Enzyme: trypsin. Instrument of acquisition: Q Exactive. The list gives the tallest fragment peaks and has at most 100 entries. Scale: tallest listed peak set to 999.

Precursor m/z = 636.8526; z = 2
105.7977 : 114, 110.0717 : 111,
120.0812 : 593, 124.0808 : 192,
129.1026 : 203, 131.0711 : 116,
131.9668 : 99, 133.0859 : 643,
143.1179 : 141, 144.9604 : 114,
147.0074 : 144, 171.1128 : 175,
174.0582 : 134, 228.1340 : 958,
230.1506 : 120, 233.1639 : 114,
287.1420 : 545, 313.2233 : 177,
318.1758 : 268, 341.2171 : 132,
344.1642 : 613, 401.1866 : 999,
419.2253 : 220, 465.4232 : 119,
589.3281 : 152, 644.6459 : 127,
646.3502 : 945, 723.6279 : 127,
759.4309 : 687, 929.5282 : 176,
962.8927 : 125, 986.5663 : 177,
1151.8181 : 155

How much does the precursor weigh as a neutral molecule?
In daltons, 1271.691, from (m/z − 1.00728) × 2.

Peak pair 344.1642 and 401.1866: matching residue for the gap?
The spacing comes out at 57.0224. That corresponds to glycine (G), residue mass 57.0215.

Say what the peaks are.
318.18: y3, 419.23: y4, 589.33: y6, 646.35: y7, 759.43: y8, 929.53: y10, 986.57: y11, 174.06: b1, 287.14: b2, 344.16: b3, 401.19: b4, 129.10: y1-H2O, 143.12: int LG-CO, 171.11: int LG, 228.13: int LGG, 341.22: int LGGI

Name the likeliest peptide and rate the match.
[+42.0106]-MLGGIIGGLTGNK
Confidence: 99%

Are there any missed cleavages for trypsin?
It has none.

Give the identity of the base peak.
m/z 401.1866 is identified as b4, representing the first 4 residues (MLGG), charge 1+.

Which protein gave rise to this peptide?
Linoleate 9S-lipoxygenase 2 (LOX1.1, P29250), residues 1 to 13.

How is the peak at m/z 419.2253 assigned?
It is y4 at m/z 419.2253: the last 4 residues (TGNK), charge 1+.